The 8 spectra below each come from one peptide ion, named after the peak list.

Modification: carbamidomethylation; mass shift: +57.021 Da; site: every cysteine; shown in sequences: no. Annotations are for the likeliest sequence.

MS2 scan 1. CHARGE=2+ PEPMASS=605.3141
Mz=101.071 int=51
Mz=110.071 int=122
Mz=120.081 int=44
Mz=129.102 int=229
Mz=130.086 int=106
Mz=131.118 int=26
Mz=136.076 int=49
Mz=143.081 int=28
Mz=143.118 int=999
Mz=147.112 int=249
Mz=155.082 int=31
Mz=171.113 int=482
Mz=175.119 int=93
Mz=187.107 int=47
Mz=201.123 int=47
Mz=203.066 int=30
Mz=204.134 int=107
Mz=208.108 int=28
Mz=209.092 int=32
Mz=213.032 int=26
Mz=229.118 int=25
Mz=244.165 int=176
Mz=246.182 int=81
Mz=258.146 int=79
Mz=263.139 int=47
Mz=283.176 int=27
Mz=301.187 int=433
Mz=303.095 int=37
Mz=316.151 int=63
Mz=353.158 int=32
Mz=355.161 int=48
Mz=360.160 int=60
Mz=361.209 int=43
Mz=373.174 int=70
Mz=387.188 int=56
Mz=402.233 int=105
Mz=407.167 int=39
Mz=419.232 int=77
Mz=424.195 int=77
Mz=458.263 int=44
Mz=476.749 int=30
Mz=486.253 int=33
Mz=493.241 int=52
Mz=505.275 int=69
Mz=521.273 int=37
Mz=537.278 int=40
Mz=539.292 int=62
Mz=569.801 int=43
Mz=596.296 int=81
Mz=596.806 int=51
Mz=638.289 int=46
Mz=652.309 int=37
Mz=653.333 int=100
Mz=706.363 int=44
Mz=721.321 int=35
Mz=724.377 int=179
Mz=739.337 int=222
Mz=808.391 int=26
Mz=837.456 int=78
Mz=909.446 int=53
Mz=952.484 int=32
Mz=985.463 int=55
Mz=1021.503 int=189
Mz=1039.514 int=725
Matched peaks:
147.112 y1 +K
204.134 y2 +G
301.187 y3 +P
402.233 y4 +T
539.292 y5 +H
653.333 y6 +N
724.377 y7 +A
837.456 y8 +L
419.232 y8^2+
952.484 y9 +D
476.749 y9^2+
1039.514 y10 +S
569.801 y11^2+ +V
171.113 b2 +AV
258.146 b3 +S
373.174 b4 +D
486.253 b5 +L
808.391 b8 +ANH
909.446 b9 +T
129.102 y1-H2O
130.086 y1-NH3
187.107 y2-NH3
283.176 y3-H2O
521.273 y5-H2O
706.363 y7-H2O
1021.503 y10-H2O
355.161 b4-H2O
143.118 a2
458.263 a5
596.806 prec-NH3^2+
155.082 int. PG
201.123 int. DL-CO
203.066 int. SD
229.118 int. DL
316.151 int. SDL
353.158 int. NHT
387.188 int. SDLA
424.195 int. ANHT
110.071 imm H
Best candidate: AVSDLANHTPGK [99%]
Monoisotopic mass: 1208.6149 Da
Precursor neutral mass: 1208.614 Da
Residues the ladder does not order: none

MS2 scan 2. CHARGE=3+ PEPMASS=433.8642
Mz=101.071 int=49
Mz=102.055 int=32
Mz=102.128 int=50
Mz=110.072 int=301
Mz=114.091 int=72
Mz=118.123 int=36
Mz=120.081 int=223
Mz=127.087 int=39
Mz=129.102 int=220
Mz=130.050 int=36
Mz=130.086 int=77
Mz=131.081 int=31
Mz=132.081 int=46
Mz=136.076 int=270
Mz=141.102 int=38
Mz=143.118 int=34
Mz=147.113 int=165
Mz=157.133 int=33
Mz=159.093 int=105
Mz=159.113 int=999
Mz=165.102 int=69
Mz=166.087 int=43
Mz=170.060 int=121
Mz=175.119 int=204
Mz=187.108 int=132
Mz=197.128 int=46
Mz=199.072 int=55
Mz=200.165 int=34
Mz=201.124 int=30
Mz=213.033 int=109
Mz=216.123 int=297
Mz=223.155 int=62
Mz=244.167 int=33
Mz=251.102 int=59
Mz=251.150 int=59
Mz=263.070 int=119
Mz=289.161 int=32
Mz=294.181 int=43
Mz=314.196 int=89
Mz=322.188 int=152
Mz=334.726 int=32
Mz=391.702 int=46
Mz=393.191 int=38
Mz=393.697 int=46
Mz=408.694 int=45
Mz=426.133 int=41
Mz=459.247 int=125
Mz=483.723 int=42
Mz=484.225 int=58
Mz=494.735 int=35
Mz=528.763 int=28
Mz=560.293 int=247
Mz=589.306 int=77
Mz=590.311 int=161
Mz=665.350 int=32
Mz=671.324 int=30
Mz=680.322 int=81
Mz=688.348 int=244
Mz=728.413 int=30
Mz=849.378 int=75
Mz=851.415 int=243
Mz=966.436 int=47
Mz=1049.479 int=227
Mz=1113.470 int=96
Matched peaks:
175.119 y1 +R
322.188 y2 +F
459.247 y3 +H
560.293 y4 +T
688.348 y5 +Q
851.415 y6 +Y
966.436 y7 +D
483.723 y7^2+
1113.470 y8 +M(ox)
187.108 b2 +SV
671.324 y5-NH3
1049.479 y8-CH4SO
159.113 a2
263.070 int. M(ox)D
426.133 int. M(ox)DY
101.071 imm Q
110.072 imm H
120.081 imm F
136.076 imm Y
Best candidate: SVM(ox)DYQTHFR [99%]
Monoisotopic mass: 1298.5714 Da
Precursor neutral mass: 1298.571 Da
Residues the ladder does not order: S1-V2

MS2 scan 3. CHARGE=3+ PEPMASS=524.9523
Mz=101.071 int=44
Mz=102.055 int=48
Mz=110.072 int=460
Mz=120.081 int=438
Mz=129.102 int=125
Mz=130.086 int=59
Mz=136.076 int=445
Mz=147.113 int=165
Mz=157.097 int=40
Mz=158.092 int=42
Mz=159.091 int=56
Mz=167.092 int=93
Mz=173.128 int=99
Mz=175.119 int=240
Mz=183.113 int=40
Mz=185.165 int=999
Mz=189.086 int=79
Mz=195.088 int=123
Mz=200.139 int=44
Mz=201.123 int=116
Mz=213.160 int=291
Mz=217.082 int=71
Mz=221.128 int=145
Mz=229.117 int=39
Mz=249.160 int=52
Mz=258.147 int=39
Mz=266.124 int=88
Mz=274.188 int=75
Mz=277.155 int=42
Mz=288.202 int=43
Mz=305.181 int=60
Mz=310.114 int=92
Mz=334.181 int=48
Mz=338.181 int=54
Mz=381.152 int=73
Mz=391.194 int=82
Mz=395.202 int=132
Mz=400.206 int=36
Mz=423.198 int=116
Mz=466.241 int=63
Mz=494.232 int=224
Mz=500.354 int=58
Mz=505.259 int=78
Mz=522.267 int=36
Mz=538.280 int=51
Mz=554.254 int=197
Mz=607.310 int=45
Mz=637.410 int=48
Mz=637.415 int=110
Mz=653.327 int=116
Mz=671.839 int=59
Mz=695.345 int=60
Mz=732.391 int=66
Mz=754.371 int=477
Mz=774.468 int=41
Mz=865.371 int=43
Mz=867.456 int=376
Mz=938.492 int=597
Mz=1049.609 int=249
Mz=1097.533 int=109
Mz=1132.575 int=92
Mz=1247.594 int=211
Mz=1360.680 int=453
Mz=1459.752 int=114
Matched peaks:
175.119 y1 +R
391.194 y3 +SE
554.254 y4 +Y
653.327 y5 +V
754.371 y6 +T
867.456 y7 +I
938.492 y8 +A
538.280 y9^2+ +H
1132.575 y10 +G
1247.594 y11 +D
1360.680 y12 +I
1459.752 y13 +V
213.160 b2 +LV
158.092 y1-NH3
671.839 y12-H2O^2+
185.165 a2
167.092 int. GH-CO
173.128 int. TV-CO
183.113 int. TV-H2O
189.086 int. SE-CO
195.088 int. GH
201.123 int. TV
217.082 int. SE
229.117 int. ID
266.124 int. GHA
310.114 int. DGH
381.152 int. DGHA
423.198 int. IDGH
102.055 imm E
110.072 imm H
136.076 imm Y
Best candidate: LVIDGHAITVYSER [99%]
Monoisotopic mass: 1571.8308 Da
Precursor neutral mass: 1571.835 Da
Residues the ladder does not order: S12-E13

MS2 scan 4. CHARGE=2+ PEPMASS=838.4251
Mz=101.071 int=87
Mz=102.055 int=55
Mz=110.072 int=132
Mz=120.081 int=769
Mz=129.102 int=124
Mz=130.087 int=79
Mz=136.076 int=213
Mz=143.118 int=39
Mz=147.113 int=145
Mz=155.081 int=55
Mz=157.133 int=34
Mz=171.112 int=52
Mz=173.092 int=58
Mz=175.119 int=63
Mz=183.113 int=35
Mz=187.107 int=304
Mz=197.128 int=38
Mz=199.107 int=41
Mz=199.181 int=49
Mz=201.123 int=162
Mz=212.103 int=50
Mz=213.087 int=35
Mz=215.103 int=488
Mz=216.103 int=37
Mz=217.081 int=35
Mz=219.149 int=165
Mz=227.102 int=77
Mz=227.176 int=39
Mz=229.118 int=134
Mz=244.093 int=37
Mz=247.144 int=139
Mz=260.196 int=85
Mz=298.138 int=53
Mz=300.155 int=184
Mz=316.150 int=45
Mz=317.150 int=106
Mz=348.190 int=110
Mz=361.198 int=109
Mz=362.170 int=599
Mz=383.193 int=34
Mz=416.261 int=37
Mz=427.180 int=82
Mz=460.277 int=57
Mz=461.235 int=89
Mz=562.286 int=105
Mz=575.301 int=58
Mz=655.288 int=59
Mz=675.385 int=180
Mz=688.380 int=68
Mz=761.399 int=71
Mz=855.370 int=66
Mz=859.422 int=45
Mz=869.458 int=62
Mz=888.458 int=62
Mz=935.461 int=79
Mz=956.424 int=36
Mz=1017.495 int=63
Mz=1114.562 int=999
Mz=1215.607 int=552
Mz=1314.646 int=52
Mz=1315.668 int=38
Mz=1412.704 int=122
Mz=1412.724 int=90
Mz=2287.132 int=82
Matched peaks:
147.113 y1 +K
260.196 y2 +L
460.277 y4 +AE
575.301 y5 +D
688.380 y6 +L
888.458 y8 +AE
1017.495 y9 +E
1114.562 y10 +P
1215.607 y11 +T
215.103 b2 +DV
362.170 b3 +F
461.235 b4 +V
562.286 b5 +T
859.422 b8 +PEA
129.102 y1-H2O
130.087 y1-NH3
187.107 a2
171.112 int. TP-CO
183.113 int. VT-H2O
199.107 int. TP
201.123 int. VT
219.149 int. VF-CO
227.102 int. PE
229.118 int. LD
247.144 int. VF
298.138 int. PEA
300.155 int. LDA
348.190 int. FVT
427.180 int. PEAE
655.288 int. PEAELD
102.055 imm E
120.081 imm F
Best candidate: DVFVTPEAELDAELK [99%]
Monoisotopic mass: 1674.8352 Da
Precursor neutral mass: 1674.836 Da
Residues the ladder does not order: D1-V2, A12-E13

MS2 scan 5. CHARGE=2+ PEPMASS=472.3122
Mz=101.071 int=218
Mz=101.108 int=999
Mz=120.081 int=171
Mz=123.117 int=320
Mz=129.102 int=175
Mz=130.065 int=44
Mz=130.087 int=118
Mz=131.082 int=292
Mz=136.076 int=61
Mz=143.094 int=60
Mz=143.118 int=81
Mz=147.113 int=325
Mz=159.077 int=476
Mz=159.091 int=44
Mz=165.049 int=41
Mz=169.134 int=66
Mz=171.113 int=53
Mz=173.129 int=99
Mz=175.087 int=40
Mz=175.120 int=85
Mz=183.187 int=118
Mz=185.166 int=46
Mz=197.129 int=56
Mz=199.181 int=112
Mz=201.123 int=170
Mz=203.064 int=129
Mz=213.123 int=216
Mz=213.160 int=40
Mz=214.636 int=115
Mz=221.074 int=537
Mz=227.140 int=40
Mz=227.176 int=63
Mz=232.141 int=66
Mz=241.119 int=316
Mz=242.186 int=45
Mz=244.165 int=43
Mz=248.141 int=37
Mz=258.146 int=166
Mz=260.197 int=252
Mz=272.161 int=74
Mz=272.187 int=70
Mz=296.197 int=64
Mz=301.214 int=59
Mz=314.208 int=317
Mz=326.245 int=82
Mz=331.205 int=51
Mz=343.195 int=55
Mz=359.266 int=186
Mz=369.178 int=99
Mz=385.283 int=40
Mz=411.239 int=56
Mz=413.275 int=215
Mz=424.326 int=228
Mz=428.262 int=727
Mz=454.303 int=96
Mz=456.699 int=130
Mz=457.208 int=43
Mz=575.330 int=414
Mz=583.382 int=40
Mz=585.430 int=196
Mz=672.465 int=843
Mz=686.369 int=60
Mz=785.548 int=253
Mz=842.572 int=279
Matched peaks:
147.113 y1 +K
260.197 y2 +L
359.266 y3 +V
585.430 y5 +LL
672.465 y6 +S
785.548 y7 +L
842.572 y8 +G
159.077 b2 +TG
272.161 b3 +L
129.102 y1-H2O
130.087 y1-NH3
242.186 y2-H2O
413.275 y8-NH3^2+
131.082 a2
244.165 a3
258.146 int. GLS
296.197 int. LSL-H2O
314.208 int. LSL
326.245 int. LLV
101.108 imm K
Best candidate: TGLSLLVLK [99%]
Monoisotopic mass: 942.6114 Da
Precursor neutral mass: 942.610 Da
Residues the ladder does not order: none

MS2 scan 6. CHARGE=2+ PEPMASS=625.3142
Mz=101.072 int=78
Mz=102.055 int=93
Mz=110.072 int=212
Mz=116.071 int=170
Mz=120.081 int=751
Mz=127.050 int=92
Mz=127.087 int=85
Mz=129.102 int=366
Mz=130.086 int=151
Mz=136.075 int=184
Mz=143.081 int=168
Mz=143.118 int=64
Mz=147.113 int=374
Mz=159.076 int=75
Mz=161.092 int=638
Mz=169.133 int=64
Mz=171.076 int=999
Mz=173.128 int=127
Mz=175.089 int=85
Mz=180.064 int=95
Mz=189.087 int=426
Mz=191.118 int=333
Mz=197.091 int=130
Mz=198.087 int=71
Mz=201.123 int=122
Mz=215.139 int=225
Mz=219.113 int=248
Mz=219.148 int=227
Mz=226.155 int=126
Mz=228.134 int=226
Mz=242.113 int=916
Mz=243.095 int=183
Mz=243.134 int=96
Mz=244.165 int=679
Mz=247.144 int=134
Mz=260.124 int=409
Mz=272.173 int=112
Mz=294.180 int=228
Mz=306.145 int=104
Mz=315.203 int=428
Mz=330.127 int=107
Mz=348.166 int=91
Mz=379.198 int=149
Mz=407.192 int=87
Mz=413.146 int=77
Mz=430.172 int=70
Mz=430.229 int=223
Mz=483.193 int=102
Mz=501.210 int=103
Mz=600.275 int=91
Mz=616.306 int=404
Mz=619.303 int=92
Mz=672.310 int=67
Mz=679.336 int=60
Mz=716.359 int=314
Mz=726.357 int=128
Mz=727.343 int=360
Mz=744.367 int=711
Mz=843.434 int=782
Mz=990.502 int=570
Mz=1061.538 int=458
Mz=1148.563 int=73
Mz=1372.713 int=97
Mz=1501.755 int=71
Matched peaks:
147.113 y1 +K
244.165 y2 +P
315.203 y3 +A
430.229 y4 +D
616.306 y5 +W
744.367 y6 +Q
843.434 y7 +V
990.502 y8 +F
1061.538 y9 +A
1148.563 y10 +S
189.087 b2 +TS
260.124 b3 +A
407.192 b4 +F
129.102 y1-H2O
130.086 y1-NH3
226.155 y2-H2O
726.357 y6-H2O
727.343 y6-NH3
171.076 b2-H2O
242.113 b3-H2O
161.092 a2
379.198 a4
159.076 int. SA
191.118 int. AF-CO
219.113 int. AF
219.148 int. FV-CO
228.134 int. VQ
247.144 int. FV
306.145 int. SAF
430.172 int. QWD
501.210 int. QWDA
101.072 imm Q
120.081 imm F
Best candidate: TSAFVQWDAPK [99%]
Monoisotopic mass: 1248.6139 Da
Precursor neutral mass: 1248.614 Da
Residues the ladder does not order: none

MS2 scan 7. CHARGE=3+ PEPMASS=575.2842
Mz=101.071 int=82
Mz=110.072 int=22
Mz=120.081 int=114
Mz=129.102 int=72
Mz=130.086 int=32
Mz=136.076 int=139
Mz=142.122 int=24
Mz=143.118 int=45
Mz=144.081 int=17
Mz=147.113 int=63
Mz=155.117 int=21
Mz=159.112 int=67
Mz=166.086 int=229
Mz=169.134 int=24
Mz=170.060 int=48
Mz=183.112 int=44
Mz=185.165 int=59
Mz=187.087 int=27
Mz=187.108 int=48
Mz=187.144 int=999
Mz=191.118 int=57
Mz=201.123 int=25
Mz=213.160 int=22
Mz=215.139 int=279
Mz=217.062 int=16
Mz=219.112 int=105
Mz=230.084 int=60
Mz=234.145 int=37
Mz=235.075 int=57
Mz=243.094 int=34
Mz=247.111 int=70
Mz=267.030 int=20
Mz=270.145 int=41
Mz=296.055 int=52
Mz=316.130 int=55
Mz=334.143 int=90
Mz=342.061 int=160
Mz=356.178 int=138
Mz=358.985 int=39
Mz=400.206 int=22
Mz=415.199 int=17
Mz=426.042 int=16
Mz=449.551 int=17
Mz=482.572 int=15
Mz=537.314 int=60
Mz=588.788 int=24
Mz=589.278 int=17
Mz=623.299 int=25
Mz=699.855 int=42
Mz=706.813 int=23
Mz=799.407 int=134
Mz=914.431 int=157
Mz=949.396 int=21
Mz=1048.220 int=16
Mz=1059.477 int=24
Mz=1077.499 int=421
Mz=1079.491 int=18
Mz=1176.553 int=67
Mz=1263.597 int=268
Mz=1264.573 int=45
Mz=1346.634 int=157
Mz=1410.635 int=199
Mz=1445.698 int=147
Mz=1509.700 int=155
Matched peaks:
147.113 y1 +K
234.145 y2 +S
537.314 y4 +RF
799.407 y6 +FD
400.206 y6^2+
914.431 y7 +D
1077.499 y8 +Y
588.788 y9^2+ +V
1263.597 y10 +S
1410.635 y11 +M(ox)
1509.700 y12 +V
215.139 b2 +TL
129.102 y1-H2O
130.086 y1-NH3
1059.477 y8-H2O
623.299 y10-H2O^2+
1346.634 y11-CH4SO
1445.698 y12-CH4SO
187.144 a2
159.112 int. SV-CO
185.165 int. LV-CO
187.108 int. SV
213.160 int. LV
217.062 int. M(ox)S-H2O
235.075 int. M(ox)S
247.111 int. VM(ox)
316.130 int. VM(ox)S-H2O
334.143 int. VM(ox)S
120.081 imm F
136.076 imm Y
Best candidate: TLVM(ox)SVYDFDRFSK [99%]
Monoisotopic mass: 1722.8287 Da
Precursor neutral mass: 1722.831 Da
Residues the ladder does not order: T1-L2, F9-D10, R11-F12

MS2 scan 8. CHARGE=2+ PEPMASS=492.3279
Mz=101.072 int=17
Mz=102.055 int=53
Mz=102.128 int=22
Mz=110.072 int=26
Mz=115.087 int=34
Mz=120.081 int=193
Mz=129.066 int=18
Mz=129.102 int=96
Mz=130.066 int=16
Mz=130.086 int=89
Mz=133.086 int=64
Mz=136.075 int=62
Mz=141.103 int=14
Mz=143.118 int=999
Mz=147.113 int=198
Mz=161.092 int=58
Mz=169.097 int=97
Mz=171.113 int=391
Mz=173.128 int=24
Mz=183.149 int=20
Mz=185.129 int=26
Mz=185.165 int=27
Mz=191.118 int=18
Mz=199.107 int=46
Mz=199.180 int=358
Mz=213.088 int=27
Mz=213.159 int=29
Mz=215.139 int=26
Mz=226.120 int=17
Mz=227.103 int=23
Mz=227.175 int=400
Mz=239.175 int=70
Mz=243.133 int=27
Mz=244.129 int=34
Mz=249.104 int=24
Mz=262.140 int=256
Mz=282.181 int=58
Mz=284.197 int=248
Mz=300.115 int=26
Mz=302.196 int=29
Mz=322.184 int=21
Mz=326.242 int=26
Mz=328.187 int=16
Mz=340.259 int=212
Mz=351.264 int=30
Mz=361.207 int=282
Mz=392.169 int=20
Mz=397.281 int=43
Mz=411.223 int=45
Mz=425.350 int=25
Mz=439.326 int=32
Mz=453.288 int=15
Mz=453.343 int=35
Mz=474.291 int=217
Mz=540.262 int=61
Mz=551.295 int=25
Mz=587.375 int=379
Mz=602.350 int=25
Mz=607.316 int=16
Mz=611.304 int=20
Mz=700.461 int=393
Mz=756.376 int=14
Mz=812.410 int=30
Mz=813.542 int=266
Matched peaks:
147.113 y1 +K
262.140 y2 +D
361.207 y3 +V
474.291 y4 +I
587.375 y5 +L
700.461 y6 +L
813.542 y7 +I
171.113 b2 +GI
284.197 b3 +I
397.281 b4 +L
129.102 y1-H2O
130.086 y1-NH3
244.129 y2-H2O
143.118 a2
185.165 int. IV-CO
199.180 int. II-CO
213.159 int. IV
227.175 int. II
326.242 int. LIV
328.187 int. IVD
340.259 int. IIL
439.326 int. LLIV
453.343 int. IILL
Best candidate: GIILLIVDK [99%]
Monoisotopic mass: 982.6427 Da
Precursor neutral mass: 982.641 Da
Residues the ladder does not order: G1-I2

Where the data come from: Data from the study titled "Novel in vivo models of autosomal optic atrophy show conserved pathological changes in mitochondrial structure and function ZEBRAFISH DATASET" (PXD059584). The sample derives from Danio rerio. Cleavage enzyme: trypsin. Note that the instrument was Q Exactive. Note that fragments of known charge are reported as if singly charged.